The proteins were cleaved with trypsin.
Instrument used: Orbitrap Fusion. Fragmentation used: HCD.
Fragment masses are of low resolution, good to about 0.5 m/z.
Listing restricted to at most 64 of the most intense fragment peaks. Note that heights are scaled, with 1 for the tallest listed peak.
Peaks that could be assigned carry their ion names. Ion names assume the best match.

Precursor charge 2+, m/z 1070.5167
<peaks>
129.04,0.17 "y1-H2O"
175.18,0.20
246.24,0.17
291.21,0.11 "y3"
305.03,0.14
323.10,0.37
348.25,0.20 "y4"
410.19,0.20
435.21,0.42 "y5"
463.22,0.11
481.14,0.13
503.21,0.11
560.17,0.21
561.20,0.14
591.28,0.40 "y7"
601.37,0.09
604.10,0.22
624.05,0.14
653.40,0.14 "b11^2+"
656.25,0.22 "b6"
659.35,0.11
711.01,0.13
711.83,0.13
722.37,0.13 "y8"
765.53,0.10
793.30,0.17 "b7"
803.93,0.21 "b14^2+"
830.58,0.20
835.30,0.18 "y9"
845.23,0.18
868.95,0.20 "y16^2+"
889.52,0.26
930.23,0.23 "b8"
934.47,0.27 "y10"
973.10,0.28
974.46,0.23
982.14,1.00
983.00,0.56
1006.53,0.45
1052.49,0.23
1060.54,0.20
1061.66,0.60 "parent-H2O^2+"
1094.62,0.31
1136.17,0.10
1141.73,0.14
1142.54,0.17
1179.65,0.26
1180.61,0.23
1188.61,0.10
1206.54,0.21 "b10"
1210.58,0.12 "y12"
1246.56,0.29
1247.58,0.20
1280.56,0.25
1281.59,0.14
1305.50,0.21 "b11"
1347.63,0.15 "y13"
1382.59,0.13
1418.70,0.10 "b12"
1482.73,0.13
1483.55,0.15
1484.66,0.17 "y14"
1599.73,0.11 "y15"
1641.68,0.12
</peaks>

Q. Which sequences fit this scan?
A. STTNHDHHIYVLMGVSGSGK, confident

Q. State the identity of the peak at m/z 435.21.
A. The peak at m/z 435.21 comes from y5, that is, the last 5 residues (SGSGK), charge 1+.

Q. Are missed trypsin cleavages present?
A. None.

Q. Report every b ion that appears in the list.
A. b6, b7, b8, b10, b11, b12 and b14.

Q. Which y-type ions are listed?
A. y3, y4, y5, y7, y8, y9, y10, y12, y13, y14, y15 and y16.